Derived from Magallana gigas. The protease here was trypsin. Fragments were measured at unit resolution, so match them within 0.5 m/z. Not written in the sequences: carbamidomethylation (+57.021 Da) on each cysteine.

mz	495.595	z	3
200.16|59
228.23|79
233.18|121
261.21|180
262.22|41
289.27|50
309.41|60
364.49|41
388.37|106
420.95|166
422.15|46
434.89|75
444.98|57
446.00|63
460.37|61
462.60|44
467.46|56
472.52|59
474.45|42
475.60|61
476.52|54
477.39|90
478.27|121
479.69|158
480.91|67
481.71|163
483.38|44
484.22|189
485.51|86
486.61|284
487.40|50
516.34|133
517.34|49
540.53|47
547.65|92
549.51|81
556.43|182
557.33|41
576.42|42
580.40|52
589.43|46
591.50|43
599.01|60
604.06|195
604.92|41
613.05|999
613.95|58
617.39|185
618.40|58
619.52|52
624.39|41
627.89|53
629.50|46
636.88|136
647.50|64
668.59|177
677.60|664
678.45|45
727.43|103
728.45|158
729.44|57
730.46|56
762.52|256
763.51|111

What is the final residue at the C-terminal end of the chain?
Arginine [R].

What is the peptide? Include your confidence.
MELLHMLTQVNR
Probability: 99%

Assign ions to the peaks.
* 233.18 = a2
* 261.21 = b2
* 289.27 = y2
* 388.37 = y3
* 485.51 = b8^2
* 516.34 = y4
* 517.34 = y4 iso1
* 549.51 = b9^2
* 556.43 = y9^2
* 604.06 = y10-H2O^2
* 613.05 = y10^2
* 617.39 = y5
* 618.40 = y5 iso1
* 624.39 = b5
* 668.59 = y11-H2O^2
* 677.60 = y11^2

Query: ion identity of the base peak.
mz=613.05; ion=y10^2; description=the last 10 residues (LLHMLTQVNR), charge 2+

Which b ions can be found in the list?
b2, b5, b8 and b9.